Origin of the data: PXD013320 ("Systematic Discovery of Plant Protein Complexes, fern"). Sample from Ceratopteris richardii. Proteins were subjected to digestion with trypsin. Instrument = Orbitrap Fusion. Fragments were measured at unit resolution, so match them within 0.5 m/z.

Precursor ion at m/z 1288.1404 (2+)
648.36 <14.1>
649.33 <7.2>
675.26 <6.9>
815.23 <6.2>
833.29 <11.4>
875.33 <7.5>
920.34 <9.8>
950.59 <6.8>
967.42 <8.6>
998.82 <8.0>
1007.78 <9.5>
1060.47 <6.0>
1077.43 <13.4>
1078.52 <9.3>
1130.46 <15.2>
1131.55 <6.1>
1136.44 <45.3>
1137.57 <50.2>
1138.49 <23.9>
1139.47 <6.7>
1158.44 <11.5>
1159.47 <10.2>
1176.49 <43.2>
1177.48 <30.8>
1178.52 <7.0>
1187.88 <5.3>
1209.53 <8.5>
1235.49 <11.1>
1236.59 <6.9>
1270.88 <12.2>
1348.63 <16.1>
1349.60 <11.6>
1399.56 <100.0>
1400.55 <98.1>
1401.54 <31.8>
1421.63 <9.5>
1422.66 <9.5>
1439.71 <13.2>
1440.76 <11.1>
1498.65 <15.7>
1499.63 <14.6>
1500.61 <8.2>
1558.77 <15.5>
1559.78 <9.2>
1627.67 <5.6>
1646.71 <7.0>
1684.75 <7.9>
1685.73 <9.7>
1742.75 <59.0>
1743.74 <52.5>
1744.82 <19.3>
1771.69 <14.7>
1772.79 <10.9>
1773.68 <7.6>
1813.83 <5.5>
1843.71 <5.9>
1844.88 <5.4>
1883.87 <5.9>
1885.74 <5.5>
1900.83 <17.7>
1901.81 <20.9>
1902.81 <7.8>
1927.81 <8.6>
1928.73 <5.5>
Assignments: 920.34 -> y9 | 1136.44 -> y11 +SE | 1235.49 -> y12 +V | 1348.63 -> y13 +L | 1558.77 -> y15 +PI | 1742.75 -> y17 +PS | 1900.83 -> y19 +GT | 1007.78 -> y20^2 +I | 675.26 -> b6 | 833.29 -> b8 +GT | 1439.71 -> b14 | 1627.67 -> y16-H2O | 1883.87 -> y19-NH3 | 815.23 -> b8-H2O | 1209.53 -> b12-H2O | 1421.63 -> b14-H2O | 1684.75 -> a17 | 1236.59 -> y12 isotope | 1349.60 -> y13 isotope | 1440.76 -> b14 isotope | 1559.78 -> y15 isotope | 1743.74 -> y17 isotope | 1901.81 -> y19 isotope
Proposed peptides:
1. DALFDIGTPSPILVSEGANTMDVGR, 90%
Modifications: none; Monoisotopic mass: 2574.2636 Da; Intensity explained: 35%; Cleavages seen: 8 of 24; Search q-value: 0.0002; Taxon: Ceratopteris richardii; Measured neutral mass: 2574.266 Da; Residues whose order the peaks leave open: D1-D5, G7-T8, P9-S10, P11-I12, S15-E16, G17-R25